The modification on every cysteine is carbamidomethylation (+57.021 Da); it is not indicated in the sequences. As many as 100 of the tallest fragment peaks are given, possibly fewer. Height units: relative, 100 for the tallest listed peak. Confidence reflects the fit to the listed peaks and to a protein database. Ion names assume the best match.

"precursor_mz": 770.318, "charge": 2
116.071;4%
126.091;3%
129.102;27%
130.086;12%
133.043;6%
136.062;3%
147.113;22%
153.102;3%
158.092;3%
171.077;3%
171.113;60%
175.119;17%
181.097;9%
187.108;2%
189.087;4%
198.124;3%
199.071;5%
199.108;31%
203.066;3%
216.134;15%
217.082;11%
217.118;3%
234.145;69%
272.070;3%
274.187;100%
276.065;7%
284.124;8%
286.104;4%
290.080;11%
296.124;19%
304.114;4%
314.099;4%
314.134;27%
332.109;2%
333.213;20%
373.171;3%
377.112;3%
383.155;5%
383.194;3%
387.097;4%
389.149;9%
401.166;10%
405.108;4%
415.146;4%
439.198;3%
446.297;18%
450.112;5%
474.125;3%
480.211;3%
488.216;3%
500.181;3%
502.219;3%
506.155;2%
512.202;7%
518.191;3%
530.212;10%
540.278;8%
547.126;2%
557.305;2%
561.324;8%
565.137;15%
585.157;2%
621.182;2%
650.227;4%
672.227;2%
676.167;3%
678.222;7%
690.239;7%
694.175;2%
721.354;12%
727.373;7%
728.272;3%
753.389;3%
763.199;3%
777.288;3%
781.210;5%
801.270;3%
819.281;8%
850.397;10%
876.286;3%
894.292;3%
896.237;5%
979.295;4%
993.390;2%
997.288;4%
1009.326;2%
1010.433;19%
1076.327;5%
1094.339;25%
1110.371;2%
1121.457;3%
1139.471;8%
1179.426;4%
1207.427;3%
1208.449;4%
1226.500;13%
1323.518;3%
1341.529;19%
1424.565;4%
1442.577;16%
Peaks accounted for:
  129.102 y1-H2O
  130.086 y1-NH3
  133.043 imm. C(cam)
  147.113 y1
  171.113 a2
  181.097 b2-H2O
  187.108 VS internal
  189.087 TD-CO internal
  199.071 TD-H2O internal
  199.108 b2
  203.066 DS internal
  216.134 y2-H2O
  217.082 TD internal
  217.118 y2-NH3
  234.145 y2
  272.070 EC-H2O internal
  276.065 CD internal
  286.104 TDS-H2O internal
  290.080 EC internal
  296.124 b3-H2O
  304.114 TDS internal
  314.099 DSE-H2O internal
  314.134 b3
  332.109 DSE internal
  333.213 y3
  373.171 a4
  377.112 SEC internal
  383.155 b4-H2O
  387.097 ECD-H2O internal
  389.149 CDL internal
  401.166 b4
  405.108 ECD internal
  446.297 y4
  450.112 CEC internal
  488.216 CDLV internal
  506.155 SECE internal
  512.202 b5-H2O
  518.191 ECDL internal
  530.212 b5
  561.324 y5
  565.137 CECD internal
  672.227 b6-H2O
  690.239 b6
  721.354 y6
  801.270 b7-H2O
  819.281 b7
  850.397 y7
  1010.433 y8
  1076.327 b9-H2O
  1094.339 b9
  1121.457 y9-H2O
  1139.471 y9
  1179.426 a10
  1207.427 b10
  1226.500 y10
  1323.518 y11-H2O
  1341.529 y11
  1424.565 y12-H2O
  1442.577 y12
Candidate: PTDSECECDLVSK - 0.99
Mods: only the fixed ones
Elemental formula: C60H98N16O27S2
Theoretical neutral mass: 1538.6229 Da
Explained intensity: 72%
Bonds covered: 12 of 12
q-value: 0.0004
Observed mass: 1538.621 Da
Residues whose order the peaks leave open: none

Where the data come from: Organisms in this study: Spodoptera frugiperda and Trichoplusia ni. Conditions of this sample: strain: Sf21; material: cells; extract: tryptic peptides, high pH reversed-phase prefractionated; method: MaxQuant Andromeda peak list, HCD FTMS. Proteolysis: trypsin. The peak lists were processed by MaxQuant, which moves fragments of known charge to their 1+ m/z.